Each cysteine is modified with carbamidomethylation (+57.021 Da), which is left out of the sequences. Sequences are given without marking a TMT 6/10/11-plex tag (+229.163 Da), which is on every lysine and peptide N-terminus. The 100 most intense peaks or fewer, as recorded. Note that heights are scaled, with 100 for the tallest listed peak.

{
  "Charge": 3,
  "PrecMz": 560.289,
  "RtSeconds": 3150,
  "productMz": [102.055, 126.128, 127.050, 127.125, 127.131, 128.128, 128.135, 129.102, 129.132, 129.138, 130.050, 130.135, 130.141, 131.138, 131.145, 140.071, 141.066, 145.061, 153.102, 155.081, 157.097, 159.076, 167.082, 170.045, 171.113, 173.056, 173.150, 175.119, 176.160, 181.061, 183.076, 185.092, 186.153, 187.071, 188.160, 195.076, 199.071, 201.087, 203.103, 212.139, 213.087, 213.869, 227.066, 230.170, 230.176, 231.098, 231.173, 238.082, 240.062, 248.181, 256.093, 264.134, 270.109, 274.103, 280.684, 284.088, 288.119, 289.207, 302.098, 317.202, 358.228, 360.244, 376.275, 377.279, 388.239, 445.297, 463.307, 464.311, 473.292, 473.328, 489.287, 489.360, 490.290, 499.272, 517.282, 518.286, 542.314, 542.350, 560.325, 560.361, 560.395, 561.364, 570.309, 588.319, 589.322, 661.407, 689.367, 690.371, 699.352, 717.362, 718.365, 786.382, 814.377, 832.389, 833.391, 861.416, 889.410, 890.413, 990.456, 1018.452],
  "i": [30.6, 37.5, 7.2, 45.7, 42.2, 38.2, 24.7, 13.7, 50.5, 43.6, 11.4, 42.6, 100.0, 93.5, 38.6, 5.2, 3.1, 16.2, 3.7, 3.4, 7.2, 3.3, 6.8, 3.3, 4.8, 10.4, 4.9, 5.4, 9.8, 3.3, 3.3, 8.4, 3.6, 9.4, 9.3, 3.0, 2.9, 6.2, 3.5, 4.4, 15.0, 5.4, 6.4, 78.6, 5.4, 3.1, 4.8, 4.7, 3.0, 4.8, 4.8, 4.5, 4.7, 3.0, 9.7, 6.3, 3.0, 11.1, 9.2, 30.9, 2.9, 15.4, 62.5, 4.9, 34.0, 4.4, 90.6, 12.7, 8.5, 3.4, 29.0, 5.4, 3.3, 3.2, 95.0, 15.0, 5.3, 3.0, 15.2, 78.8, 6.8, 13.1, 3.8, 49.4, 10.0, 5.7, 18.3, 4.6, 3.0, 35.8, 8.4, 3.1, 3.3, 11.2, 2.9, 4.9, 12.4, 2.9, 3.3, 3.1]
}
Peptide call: SAEAEN[Deamidated]GETPSK
Confidence: very strong, 99%
Not ruled out: none in contention
Matched intensity: 84%; Bond coverage: 11 of 11; Measured neutral mass: 1677.845 Da; Stretches of unproven order: none
Fragment annotation:
102.055  E immonium
126.128  reporter
127.125  reporter
127.131  reporter
128.128  reporter
128.135  reporter
129.132  reporter
129.138  reporter
130.135  reporter
130.141  reporter
131.138  reporter
131.145  reporter
145.061  internal N[Deamidated]G-CO
157.097  internal PS-CO
159.076  internal GE-CO
167.082  internal PS-H2O
173.056  internal N[Deamidated]G
183.076  internal AE-H2O
185.092  internal PS
187.071  internal GE
201.087  internal AE
203.103  internal ET-CO
213.087  internal ET-H2O
230.170  intact tag
231.098  internal ET
231.173  intact tag M+1
270.109  internal GET-H2O
280.684  y3^2+
284.088  internal EN[Deamidated]G-H2O
288.119  internal GET
289.207  a1
302.098  internal EN[Deamidated]G
317.202  b1
360.244  a2
376.275  y1
377.279  y1 M+1
388.239  b2
445.297  y2-H2O
463.307  y2
464.311  y2 M+1
489.287  a3
490.290  a3 M+1
499.272  b3-H2O
517.282  b3
518.286  b3 M+1
542.350  y3-H2O
560.325  a4
570.309  b4-H2O
588.319  b4
589.322  b4 M+1
661.407  y4
689.367  a5
690.371  a5 M+1
699.352  b5-H2O
717.362  b5
718.365  b5 M+1
814.377  b6-H2O
832.389  b6
833.391  b6 M+1
861.416  a7
889.410  b7
890.413  b7 M+1
990.456  a8
1018.452  b8

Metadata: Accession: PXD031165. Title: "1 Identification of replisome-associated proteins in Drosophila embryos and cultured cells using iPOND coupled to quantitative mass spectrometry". Organism: Drosophila melanogaster. Conditions of this sample: material: whole embryos; time: 3-5 h after egg laying (post-MZT); extract: iPOND streptavidin pull-down of EdU-labelled nascent chromatin; multiplexed conditions: EdU pulse and thymidine chase replicates. Enzymatic digestion was performed using trypsin. Fragmentation: HCD.